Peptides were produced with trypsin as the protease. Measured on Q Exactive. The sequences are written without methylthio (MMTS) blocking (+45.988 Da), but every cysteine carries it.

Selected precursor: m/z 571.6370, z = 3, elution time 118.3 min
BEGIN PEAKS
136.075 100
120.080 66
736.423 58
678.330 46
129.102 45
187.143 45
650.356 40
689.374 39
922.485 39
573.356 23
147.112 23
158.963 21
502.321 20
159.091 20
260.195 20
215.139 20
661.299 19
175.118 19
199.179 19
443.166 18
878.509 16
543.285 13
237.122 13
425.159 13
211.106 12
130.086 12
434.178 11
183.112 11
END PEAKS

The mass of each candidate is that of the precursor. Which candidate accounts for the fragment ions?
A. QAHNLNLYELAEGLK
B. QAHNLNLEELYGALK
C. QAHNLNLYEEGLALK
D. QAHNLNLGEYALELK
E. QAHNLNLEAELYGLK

Answer: D
b and y ion matches: 4 for A, 4 for B, 4 for C, 7 for D and 4 for E.

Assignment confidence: 0.99
Marked peaks: 129.102 y1-H2O; 130.086 y1-NH3; 136.075 imm Y; 147.112 y1; 260.195 y2; 434.178 b4-NH3; 502.321 y4; 573.356 y5; 661.299 b6-NH3; 678.330 b6; 736.423 y6; 922.485 y8